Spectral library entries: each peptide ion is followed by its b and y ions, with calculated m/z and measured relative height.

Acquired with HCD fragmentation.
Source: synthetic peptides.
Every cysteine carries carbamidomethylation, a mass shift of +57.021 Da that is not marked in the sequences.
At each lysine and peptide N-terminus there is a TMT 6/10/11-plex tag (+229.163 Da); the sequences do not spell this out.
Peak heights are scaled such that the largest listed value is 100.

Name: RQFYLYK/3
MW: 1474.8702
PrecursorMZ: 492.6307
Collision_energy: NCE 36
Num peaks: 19
193.639 8 b1(2+)
257.669 10 b2(2+)
270.173 3 y2(2+)
331.203 13 b3(2+)
376.276 54 y1
386.271 10 b1
412.734 26 b4(2+)
469.276 17 b5(2+)
514.330 3 b2
539.339 100 y2
550.808 8 b6(2+)
652.423 42 y3
661.398 52 b3
815.486 12 y4
824.462 12 b4
937.546 10 b5
962.555 6 y5
1090.613 3 y6
1100.609 6 b6

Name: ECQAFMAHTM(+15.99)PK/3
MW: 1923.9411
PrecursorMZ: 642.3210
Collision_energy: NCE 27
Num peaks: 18
359.213 5 b1
361.209 9 y4(2+)
376.276 11 y1
429.739 40 y5(2+)
465.257 19 y6(2+)
473.328 100 y2
530.778 5 y7(2+)
602.776 52 b8(2+)
620.364 43 y3
647.302 4 b3
653.299 88 b9(2+)
721.412 45 y4
726.817 48 b10(2+)
783.875 4 y11(2+)
858.471 7 y5
865.408 20 b5
996.448 16 b6
1067.485 41 b7

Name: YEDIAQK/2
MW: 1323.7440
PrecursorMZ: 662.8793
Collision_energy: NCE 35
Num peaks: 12
376.276 34 y1
393.234 25 b1
504.334 20 y2
522.276 19 b2
575.371 34 y3
637.303 100 b3
688.456 53 y4
750.387 25 b4
803.482 18 y5
821.424 16 b5
932.525 19 y6
949.483 12 b6

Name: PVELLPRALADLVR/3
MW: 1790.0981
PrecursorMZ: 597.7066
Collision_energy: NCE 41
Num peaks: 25
175.119 40 y1
274.187 3 y2
387.271 44 y3
426.291 10 b2
502.298 3 y4
505.809 5 y9(2+)
517.832 5 b7(2+)
555.334 48 b3
562.351 2 y10(2+)
573.336 7 y5
609.892 3 b9(2+)
618.893 14 y11(2+)
645.411 3 b10(2+)
668.418 37 b4
683.414 4 y12(2+)
686.420 7 y6
702.924 100 b11(2+)
732.948 3 y13(2+)
757.457 17 y7
759.466 13 b12(2+)
781.502 28 b5
809.000 10 b13(2+)
1010.611 2 y9
1034.656 1 b7
1404.841 2 b11

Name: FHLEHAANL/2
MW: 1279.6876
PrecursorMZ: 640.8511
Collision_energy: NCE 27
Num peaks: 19
246.145 8 y2
317.182 2 y3
377.239 5 b1
378.716 2 b4(2+)
388.219 5 y4
447.245 66 b5(2+)
482.764 100 b6(2+)
514.298 8 b2
518.282 95 b7(2+)
525.278 13 y5
575.304 87 b8(2+)
627.382 12 b3
654.321 3 y6
756.424 30 b4
767.405 2 y7
893.483 12 b5
904.464 1 y8
964.520 4 b6
1035.557 4 b7